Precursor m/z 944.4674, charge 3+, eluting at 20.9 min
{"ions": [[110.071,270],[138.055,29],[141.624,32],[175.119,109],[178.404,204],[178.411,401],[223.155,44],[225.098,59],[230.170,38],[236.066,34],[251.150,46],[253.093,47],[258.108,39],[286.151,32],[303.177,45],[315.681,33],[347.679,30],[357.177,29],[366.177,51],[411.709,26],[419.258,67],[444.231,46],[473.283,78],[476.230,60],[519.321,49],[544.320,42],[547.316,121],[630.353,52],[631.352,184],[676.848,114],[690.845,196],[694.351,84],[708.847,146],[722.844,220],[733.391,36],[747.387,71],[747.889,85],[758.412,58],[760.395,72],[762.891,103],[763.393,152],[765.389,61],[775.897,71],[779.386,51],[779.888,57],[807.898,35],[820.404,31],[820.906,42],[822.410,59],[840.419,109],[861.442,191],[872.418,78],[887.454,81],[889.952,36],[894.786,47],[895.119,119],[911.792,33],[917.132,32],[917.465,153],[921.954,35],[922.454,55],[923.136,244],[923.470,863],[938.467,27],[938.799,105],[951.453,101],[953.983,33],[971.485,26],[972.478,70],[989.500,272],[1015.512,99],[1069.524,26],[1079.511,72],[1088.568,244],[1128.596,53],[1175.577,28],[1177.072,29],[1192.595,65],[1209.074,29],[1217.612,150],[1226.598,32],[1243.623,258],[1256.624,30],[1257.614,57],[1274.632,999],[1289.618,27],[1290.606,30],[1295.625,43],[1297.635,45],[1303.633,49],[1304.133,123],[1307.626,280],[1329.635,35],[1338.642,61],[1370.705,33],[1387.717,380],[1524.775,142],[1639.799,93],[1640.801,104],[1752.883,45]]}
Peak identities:
y1	175.119
y2	303.177
y4	473.283
y5	544.320
y6	631.352
y7	760.395
y8	861.442
y9	989.500
y10	1088.568
y11	1217.612
y12	1274.632
y13	1387.717
y14	1524.775
y14(2+)	762.891
y15	1639.799
y15(2+)	820.404
y16	1752.883
y19(2+)	1069.524
b1	419.258
b2	547.316
b3	694.351
b4	822.410
b5	951.453
b6	1079.511
b7	1192.595
b8	1307.626
b9(2+)	722.844
b10(2+)	779.386
b11(2+)	807.898
b12(2+)	872.418
b13(2+)	921.954
y2-17	286.151
y9-18	971.485
y9-17	972.478
y12-18	1256.624
y12-17	1257.614
b3-64	630.353
b4-64	758.412
b5-64	887.454
b6-64	1015.512
b7-64	1128.596
b7-17	1175.577
b8-64	1243.623
b8-18	1289.618
b8-17	1290.606
a2	519.321
precursor-64(3+)	923.136
precursor-18(3+)	938.467
precursor-17(3+)	938.799
int(HL-28)	223.155
int(DH-28)	225.098
int(HL)	251.150
int(DH)	253.093
int(QE)	258.108
int(QLD)	357.177
int(LDH)	366.177
immonium H	110.071
y14(2+) iso1	763.393
b10(2+) iso1	779.888
y15(2+) iso1	820.906
b13(2+) iso1	922.454
y15 iso1	1640.801
Sequence: (+304.21)-NQM(+15.99)QEQLDHLGEVQTESAGIQR
Posterior probability: 99%
PTMs: a TMTpro tag on the N-terminus and oxidation on M3
Elemental formula: C110[13C]7H192N34[15N]2O43S
Explained intensity: 65%
Bond coverage: 20 of 21
Precursor neutral mass: 2830.380 Da
Order not fixed by the main ion series: G19-I20

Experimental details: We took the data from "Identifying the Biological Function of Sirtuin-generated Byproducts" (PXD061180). This sample is of Homo sapiens origin. Conditions of this sample: strain: HCT116; material: cell lysate; extract: soluble fraction after 48-58 °C heat gradient; multiplexed treatments: water control, O-acetyl-ADP-ribose, ADP-ribose, nicotinamide, NAD, AMP (1 mM each). Peptides were generated by digestion with trypsin. Acquired on Orbitrap Fusion Lumos with HCD.